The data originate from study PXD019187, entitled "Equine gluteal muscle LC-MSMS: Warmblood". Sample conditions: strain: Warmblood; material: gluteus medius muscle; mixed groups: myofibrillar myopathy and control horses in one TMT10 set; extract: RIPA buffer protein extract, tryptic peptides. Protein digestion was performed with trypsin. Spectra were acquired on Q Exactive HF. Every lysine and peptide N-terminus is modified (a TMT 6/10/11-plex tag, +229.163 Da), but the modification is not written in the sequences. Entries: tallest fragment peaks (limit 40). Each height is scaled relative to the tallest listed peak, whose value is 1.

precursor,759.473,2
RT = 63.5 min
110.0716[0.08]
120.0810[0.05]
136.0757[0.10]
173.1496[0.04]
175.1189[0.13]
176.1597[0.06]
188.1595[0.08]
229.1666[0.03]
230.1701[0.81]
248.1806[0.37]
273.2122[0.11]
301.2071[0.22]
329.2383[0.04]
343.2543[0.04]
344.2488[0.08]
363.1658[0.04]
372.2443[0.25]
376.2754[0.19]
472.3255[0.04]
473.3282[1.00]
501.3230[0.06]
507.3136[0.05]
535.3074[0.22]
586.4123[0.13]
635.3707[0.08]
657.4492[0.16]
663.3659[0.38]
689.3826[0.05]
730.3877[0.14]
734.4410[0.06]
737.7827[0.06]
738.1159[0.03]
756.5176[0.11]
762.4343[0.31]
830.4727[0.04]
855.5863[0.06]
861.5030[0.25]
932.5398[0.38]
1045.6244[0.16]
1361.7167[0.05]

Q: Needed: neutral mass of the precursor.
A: Multiplying (m/z − 1.00728) by 2 gives a neutral mass of 1516.931 Da.

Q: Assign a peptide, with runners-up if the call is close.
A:
- AAYQVVALPK - 99%

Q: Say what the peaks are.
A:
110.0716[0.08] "?"
120.0810[0.05] "?"
136.0757[0.10] "imm. Y"
173.1496[0.04] "?"
175.1189[0.13] "?"
176.1597[0.06] "?"
188.1595[0.08] "?"
229.1666[0.03] "?"
230.1701[0.81] "tag ion"
248.1806[0.37] "?"
273.2122[0.11] "a1"
301.2071[0.22] "b1"
329.2383[0.04] "?"
343.2543[0.04] "?"
344.2488[0.08] "a2"
363.1658[0.04] "int AYQ"
372.2443[0.25] "b2"
376.2754[0.19] "y1"
472.3255[0.04] "?"
473.3282[1.00] "y2"
501.3230[0.06] "?"
507.3136[0.05] "a3"
535.3074[0.22] "b3"
586.4123[0.13] "y3"
635.3707[0.08] "a4"
657.4492[0.16] "y4"
663.3659[0.38] "b4"
689.3826[0.05] "?"
730.3877[0.14] "?"
734.4410[0.06] "a5"
737.7827[0.06] "?"
738.1159[0.03] "?"
756.5176[0.11] "y5"
762.4343[0.31] "b5"
830.4727[0.04] "?"
855.5863[0.06] "y6"
861.5030[0.25] "b6"
932.5398[0.38] "b7"
1045.6244[0.16] "b8"
1361.7167[0.05] "?"

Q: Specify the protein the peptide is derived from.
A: 2-iminobutanoate/2-iminopropanoate deaminase (LOC100147364, F7A6J6), residues 108 to 117.

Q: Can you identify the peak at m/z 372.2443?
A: The signal at m/z 372.2443 corresponds to b2, namely the first 2 residues (AA), charge 1+.

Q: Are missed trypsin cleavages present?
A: Zero missed sites.

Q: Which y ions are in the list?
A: y1, y2, y3, y4, y5 and y6.